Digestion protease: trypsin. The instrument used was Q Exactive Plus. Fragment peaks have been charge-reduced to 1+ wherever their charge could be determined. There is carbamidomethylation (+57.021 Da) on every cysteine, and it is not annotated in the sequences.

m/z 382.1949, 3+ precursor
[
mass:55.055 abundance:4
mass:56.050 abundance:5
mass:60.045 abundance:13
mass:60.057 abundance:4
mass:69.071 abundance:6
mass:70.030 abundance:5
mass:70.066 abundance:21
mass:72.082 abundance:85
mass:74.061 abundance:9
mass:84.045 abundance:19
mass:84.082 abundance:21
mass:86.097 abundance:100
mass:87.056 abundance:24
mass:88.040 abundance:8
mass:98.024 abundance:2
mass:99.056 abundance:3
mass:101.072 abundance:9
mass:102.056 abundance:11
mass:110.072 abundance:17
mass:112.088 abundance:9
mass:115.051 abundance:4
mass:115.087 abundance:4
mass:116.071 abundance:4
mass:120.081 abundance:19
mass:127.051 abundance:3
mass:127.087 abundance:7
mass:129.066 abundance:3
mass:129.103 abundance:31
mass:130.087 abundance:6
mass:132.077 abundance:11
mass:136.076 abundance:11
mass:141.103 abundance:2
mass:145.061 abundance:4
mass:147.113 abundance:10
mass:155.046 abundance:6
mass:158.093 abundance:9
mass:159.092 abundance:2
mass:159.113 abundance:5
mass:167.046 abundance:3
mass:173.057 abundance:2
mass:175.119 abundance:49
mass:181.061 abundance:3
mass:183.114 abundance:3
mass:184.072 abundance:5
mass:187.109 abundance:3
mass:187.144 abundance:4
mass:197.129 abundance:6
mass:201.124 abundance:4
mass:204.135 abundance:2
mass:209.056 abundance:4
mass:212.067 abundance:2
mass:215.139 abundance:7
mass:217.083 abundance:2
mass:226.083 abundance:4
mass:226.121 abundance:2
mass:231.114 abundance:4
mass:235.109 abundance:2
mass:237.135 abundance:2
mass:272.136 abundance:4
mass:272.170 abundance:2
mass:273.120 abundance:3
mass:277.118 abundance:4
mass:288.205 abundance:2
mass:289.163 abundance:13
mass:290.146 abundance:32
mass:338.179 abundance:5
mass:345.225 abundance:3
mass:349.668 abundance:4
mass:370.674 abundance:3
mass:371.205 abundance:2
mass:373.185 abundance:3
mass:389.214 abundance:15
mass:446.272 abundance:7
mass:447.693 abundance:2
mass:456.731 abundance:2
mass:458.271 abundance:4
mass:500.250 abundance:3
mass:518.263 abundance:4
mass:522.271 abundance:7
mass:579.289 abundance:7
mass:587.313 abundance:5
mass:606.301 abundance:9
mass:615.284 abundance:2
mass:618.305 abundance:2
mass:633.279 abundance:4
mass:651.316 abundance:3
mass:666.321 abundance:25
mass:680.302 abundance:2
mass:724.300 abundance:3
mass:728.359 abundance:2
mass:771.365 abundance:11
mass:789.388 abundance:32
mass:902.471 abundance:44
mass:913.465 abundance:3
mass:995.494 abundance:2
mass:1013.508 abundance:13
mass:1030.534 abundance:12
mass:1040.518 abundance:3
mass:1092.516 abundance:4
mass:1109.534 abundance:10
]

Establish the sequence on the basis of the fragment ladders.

The precursor ion at m/z 382.1949 carries charge 3+, so its neutral mass is 1143.563 Da.

y ions: C-terminus first, starting mass water plus a proton (19.018):
y1 175.119: +156.101 = R
y2 290.146: +115.027 = D
y3 389.214: +99.068 = V
y4 518.263: +129.049 = E
y5 633.279: +115.016 = D
y6 789.388: +156.109 = R
y7 902.471: +113.083 = L/I
y8 1030.534: +128.063 = Q
From the last y ion to the intact peptide (MH+): 114.04 = N

matched_peptide = NQLRDEVDR; calculated_mass = 1143.563 Da. The masses do not tell L from I, so that choice is not read from the ladders.

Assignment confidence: 0.99
Labelled peaks:
imm(L/I): 86.097
imm(V): 72.082
y1: 175.119
y7: 902.471
y2: 290.146
y6: 789.388
a1: 87.056
imm(E-H2O): 84.045
y3: 389.214
y8-NH3: 1013.508
y8: 1030.534
imm(E): 102.056
y6-H2O: 771.365
y1-NH3: 158.093
imm(R-NH3): 112.088
imm(Q): 101.072
imm(D): 88.040
b3-H2O: 338.179
y2-H2O: 272.136
y5: 633.279
y4: 518.263
b2-NH3: 226.083
y4-H2O: 500.250
y2-NH3: 273.120
y3-H2O: 371.205